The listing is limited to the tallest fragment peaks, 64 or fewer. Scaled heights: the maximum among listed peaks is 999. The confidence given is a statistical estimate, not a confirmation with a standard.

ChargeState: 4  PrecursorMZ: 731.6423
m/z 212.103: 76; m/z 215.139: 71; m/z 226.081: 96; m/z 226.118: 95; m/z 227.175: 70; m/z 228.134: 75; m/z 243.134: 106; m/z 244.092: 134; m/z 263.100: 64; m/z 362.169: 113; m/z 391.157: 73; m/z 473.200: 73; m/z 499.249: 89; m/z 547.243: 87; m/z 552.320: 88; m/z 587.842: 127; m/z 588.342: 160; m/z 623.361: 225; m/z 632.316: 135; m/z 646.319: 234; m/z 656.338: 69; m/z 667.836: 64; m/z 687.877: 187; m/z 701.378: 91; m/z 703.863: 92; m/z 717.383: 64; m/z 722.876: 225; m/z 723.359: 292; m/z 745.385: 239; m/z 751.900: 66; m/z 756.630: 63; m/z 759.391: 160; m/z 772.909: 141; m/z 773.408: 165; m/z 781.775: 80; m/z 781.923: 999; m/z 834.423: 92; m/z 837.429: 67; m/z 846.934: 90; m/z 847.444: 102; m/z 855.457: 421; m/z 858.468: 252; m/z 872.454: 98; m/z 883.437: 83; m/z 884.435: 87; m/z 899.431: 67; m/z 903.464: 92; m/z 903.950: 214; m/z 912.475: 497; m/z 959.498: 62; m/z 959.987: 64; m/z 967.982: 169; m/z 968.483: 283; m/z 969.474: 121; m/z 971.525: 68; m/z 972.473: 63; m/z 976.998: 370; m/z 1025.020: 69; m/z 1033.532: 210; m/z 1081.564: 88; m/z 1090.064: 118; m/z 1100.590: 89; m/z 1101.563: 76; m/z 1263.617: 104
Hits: {"VGVQDFVLLENFTSEAAFIENLRRR": "99%"}
Calculated monoisotopic mass: 2922.5352 Da
Protein match: Unconventional myosin-Ic (Myo1c, Q9WTI7)
Fragment ions:
m/z 212.103: 76 <?>; m/z 215.139: 71 <int. LE-CO>; m/z 226.081: 96 <?>; m/z 226.118: 95 <?>; m/z 227.175: 70 <int. LL>; m/z 228.134: 75 <int. VQ>; m/z 243.134: 106 <int. LE>; m/z 244.092: 134 <int. QD>; m/z 263.100: 64 <int. DF>; m/z 362.169: 113 <int. DFV>; m/z 391.157: 73 <int. QDF>; m/z 473.200: 73 <?>; m/z 499.249: 89 <b5>; m/z 547.243: 87 <?>; m/z 552.320: 88 <y8^2>; m/z 587.842: 127 <y9^2>; m/z 588.342: 160 <y9^2+i>; m/z 623.361: 225 <y10^2>; m/z 632.316: 135 <?>; m/z 646.319: 234 <b6>; m/z 656.338: 69 <?>; m/z 667.836: 64 <?>; m/z 687.877: 187 <y11^2>; m/z 701.378: 91 <?>; m/z 703.863: 92 <?>; m/z 717.383: 64 <?>; m/z 722.876: 225 <y12-NH3^2>; m/z 723.359: 292 <?>; m/z 745.385: 239 <b7>; m/z 751.900: 66 <?>; m/z 756.630: 63 <?>; m/z 759.391: 160 <?>; m/z 772.909: 141 <y13-H2O^2>; m/z 773.408: 165 <y13-NH3^2>; m/z 781.775: 80 <?>; m/z 781.923: 999 <y13^2>; m/z 834.423: 92 <?>; m/z 837.429: 67 <?>; m/z 846.934: 90 <y14-NH3^2>; m/z 847.444: 102 <y21^3>; m/z 855.457: 421 <y14^2>; m/z 858.468: 252 <b8>; m/z 872.454: 98 <?>; m/z 883.437: 83 <?>; m/z 884.435: 87 <?>; m/z 899.431: 67 <?>; m/z 903.464: 92 <y15-H2O^2>; m/z 903.950: 214 <y15-NH3^2>; m/z 912.475: 497 <y15^2>; m/z 959.498: 62 <?>; m/z 959.987: 64 <?>; m/z 967.982: 169 <y16-H2O^2>; m/z 968.483: 283 <y16-NH3^2>; m/z 969.474: 121 <?>; m/z 971.525: 68 <?>; m/z 972.473: 63 <?>; m/z 976.998: 370 <y16^2>; m/z 1025.020: 69 <y17-NH3^2>; m/z 1033.532: 210 <y17^2>; m/z 1081.564: 88 <y18-NH3^2>; m/z 1090.064: 118 <y18^2>; m/z 1100.590: 89 <b10>; m/z 1101.563: 76 <?>; m/z 1263.617: 104 <?>

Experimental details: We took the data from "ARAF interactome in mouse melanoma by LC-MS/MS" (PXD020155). Biological source: Mus musculus. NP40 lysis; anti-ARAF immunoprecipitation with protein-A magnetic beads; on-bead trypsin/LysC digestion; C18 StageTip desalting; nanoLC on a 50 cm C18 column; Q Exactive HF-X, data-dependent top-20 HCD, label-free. The sample: strain: NRAS-mutated mouse melanoma cells; material: cultured melanoma cells; medium: HAM F-12 with 10% fetal bovine serum; extract: anti-ARAF immunoprecipitation, on-bead tryptic digest. Cleaved with trypsin. The spectra come from Q Exactive HF-X, and fragmentation was by HCD.